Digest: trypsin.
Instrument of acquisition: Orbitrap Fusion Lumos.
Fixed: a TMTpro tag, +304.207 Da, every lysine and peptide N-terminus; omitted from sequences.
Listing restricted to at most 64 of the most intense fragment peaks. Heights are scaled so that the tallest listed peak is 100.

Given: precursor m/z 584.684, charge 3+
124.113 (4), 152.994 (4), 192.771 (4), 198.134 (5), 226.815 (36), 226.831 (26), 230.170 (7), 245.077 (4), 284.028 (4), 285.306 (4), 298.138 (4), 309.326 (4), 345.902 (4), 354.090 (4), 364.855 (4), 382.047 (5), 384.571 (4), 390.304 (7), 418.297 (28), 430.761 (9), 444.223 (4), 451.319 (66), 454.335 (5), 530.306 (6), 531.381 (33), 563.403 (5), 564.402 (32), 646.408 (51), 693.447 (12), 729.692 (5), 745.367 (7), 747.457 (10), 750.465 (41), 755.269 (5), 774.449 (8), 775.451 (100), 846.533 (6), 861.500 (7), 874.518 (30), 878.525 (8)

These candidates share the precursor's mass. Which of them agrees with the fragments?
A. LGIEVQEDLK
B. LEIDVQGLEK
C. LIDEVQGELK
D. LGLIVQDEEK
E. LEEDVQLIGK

Answer: C, LIDEVQGELK. Series b and y, matched ions: 3 for A, 7 for B, 10 for C, 2 for D and 2 for E.

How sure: confident
Fragment assignments: 451.319 y1 | 564.402 y2 | 693.447 y3 | 750.465 y4 | 878.525 y5 | 418.297 b1 | 531.381 b2 | 646.408 b3 | 775.451 b4 | 874.518 b5 | 861.500 y5-NH3 | 430.761 y5-H2O++ | 390.304 a1 | 747.457 a4 | 245.077 int DE